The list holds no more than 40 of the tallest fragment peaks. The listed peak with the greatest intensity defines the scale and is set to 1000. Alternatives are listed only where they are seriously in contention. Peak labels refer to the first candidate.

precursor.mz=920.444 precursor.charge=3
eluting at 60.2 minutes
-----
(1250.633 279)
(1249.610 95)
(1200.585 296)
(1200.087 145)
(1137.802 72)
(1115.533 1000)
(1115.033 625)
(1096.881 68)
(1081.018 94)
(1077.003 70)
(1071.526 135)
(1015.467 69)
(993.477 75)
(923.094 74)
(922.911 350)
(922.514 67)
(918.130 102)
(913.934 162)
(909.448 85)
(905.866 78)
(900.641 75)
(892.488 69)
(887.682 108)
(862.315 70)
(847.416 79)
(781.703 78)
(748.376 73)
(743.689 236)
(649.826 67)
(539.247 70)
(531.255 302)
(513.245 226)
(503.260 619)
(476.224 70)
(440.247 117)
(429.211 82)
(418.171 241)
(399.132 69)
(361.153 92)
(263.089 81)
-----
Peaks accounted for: y12++ (748.376) | y15++ +EDS (913.934) | y19++ (1115.033) | y21++ +GL (1200.087) | y22++ +V (1249.610) | b3+ +TC[Carbamidomethyl]V (361.153) | b4+ +G (418.171) | b5+ +L (531.255) | b5-H2O+ (513.245) | a5+ (503.260) | y19++ isotope (1115.533) | y21++ isotope (1200.585)
Interpretation: TC[Carbamidomethyl]VGLPFSAEDSAHIQDHYTLLER (confidence 0.90)
Theoretical neutral mass: 2758.3021 Da
Explained intensity: 57%
Backbone bonds with an ion: 6 of 23
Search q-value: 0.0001
Protein match: Spermatogenesis-defective protein 39 homolog (VIPAS39, Q9H9C1)
Protein positions: 276-299
Species: Homo sapiens
Measured neutral mass: 2758.310 Da
Order not fixed by the main ion series: T1-C2, P6-A9, E10-S12, A13-R24

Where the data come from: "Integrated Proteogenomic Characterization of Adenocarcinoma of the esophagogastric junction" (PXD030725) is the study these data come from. Source organism: Homo sapiens. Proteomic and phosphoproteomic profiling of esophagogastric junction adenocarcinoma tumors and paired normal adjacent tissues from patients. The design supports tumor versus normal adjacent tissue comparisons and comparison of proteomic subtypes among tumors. Experimental condition: material: esophagogastric junction tissue. enzyme=trypsin. Measured on autoflex.